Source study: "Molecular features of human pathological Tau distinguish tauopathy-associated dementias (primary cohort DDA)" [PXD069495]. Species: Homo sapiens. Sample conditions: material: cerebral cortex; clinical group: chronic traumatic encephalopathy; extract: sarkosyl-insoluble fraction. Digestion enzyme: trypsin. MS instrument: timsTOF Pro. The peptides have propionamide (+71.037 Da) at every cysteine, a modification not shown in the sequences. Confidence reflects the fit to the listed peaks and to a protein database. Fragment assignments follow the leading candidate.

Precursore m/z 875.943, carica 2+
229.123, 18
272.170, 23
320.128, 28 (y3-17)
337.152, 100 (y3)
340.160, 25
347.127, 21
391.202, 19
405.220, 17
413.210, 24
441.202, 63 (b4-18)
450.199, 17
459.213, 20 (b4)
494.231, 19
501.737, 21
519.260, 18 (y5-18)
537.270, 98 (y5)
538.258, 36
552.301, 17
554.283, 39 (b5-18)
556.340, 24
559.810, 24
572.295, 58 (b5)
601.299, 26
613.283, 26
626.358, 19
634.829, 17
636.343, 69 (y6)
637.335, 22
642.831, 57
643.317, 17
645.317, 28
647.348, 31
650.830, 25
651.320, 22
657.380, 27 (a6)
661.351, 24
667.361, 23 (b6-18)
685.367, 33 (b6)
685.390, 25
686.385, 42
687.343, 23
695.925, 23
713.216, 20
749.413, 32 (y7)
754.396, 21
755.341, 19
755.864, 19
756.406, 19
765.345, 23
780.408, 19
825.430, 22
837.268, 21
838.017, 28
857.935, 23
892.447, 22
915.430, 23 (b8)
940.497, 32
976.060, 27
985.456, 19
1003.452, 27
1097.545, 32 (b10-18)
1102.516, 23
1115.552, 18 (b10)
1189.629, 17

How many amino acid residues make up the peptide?
Number of residues: 16.

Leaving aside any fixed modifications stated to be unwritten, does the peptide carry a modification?
None to report.

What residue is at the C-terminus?
Asparagine, i.e. N.

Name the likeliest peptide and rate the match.
ETDLLLDDSLVSIFGN (confidence 99%)

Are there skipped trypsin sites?
No missed cleavages.